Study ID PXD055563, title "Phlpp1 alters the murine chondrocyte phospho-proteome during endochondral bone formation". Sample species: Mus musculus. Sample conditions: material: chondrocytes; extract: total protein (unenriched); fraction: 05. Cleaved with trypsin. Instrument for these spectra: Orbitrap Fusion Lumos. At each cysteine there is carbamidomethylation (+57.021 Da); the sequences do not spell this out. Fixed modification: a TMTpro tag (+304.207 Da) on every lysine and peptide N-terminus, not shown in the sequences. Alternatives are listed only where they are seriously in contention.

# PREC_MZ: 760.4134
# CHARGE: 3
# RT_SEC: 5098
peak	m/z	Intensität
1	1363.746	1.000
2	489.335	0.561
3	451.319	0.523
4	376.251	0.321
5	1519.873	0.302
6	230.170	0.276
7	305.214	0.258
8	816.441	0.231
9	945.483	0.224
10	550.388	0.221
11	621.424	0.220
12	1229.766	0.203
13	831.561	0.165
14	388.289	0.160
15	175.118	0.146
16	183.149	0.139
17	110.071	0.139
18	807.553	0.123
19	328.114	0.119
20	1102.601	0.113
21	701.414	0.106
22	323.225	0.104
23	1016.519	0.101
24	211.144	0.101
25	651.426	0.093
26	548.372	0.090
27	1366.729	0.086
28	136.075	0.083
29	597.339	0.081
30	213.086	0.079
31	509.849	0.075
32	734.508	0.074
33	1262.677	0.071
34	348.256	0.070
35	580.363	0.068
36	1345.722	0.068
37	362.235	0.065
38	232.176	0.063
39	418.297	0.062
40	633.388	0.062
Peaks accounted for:
ion	m/z
y_1	451.32
y_2	550.39
y_3	621.42
y_4	734.51
y_5	831.56
b_1	376.25
b_2	489.34
b_4	701.41
b_5	816.44
b_6	945.48
b_7	1016.52
a_1	348.26
int. PDD	328.11
tag ion	305.21
Peptide matches:
  ALPDDEAEDTSPLAVK: 99%
Mods: only the fixed ones | Formula: C87[13C]14H165N19[15N]4O35 | Intensity explained: 45% | Bonds covered: 11 of 15 | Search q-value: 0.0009 | Species: Mus musculus | Precursor neutral mass: 2278.218 Da | Peptide ends: one end was not made by the enzyme | Order not shown by the fragments: P3-D4, E8-S11